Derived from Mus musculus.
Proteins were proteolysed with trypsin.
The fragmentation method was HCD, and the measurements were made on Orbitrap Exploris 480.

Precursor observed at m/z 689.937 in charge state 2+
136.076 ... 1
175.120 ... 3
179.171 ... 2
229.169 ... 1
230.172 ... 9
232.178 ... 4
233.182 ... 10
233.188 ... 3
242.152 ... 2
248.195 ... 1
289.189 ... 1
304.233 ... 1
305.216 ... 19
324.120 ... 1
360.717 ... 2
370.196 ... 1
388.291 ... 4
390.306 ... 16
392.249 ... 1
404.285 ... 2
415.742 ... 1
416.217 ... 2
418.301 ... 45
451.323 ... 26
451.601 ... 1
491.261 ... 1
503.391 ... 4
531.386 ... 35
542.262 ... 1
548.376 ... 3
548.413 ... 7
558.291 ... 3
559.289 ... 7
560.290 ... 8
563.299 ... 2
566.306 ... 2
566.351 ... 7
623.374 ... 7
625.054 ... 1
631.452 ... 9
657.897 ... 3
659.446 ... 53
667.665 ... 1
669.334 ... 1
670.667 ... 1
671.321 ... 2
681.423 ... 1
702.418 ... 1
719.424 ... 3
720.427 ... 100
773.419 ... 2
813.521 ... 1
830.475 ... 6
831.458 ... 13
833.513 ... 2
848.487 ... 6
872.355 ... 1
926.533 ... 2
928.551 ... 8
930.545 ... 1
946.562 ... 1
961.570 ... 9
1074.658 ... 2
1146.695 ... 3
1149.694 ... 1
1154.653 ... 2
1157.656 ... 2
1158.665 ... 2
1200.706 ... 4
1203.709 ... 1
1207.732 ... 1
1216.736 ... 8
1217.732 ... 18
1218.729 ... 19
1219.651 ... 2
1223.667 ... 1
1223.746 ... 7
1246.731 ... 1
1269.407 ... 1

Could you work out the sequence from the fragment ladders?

The precursor appears at m/z 689.937 with charge 2+; its neutral mass is 1377.859 Da.

Series: y; read from: C-terminus; start: water plus a proton (19.018):
y1 451.323: +432.305 = K(+304.21)
y2 566.351: +115.028 = D
y3 623.374: +57.023 = G
y4 720.427: +97.053 = P
y5 848.487: +128.060 = Q
y6 961.570: +113.083 = L/I
Interval from the last y ion to the full peptide (MH+): 417.30 = L/I with the terminal +304.21

Reading the b ions from the N-terminus, with a proton (1.007) as the start:
b1 418.301: +417.294 = L/I with the terminal +304.21
b2 531.386: +113.085 = L/I
b3 659.446: +128.060 = Q
b5 813.521: +154.075 = a gap, perhaps G + P
b6 928.551: +115.030 = D
MH+ - H2O - last b ion: 432.31 = K(+304.21)

Peptide matched to the spectrum: [+304.2071]-LLQPGDK[+304.2071], computed mass 1377.848 Da. The masses do not tell L from I, so that choice is not read from the ladders.

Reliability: 0.98
Identified fragments: int LQ 242.152, cleaved tag 305.216, y(4)^2+ 360.717, a(1) 390.306, y(5)-H2O^2+ 415.742, b(1) 418.301, y(1) 451.323, a(2) 503.391, b(2) 531.386, y(2) 566.351, y(3) 623.374, a(3) 631.452, b(3) 659.446, precursor-NH3^2+ 681.423, y(4)-H2O 702.418, y(4) 720.427, b(5) 813.521, y(5)-H2O 830.475, y(5)-NH3 831.458, y(5) 848.487, b(6) 928.551, y(6) 961.570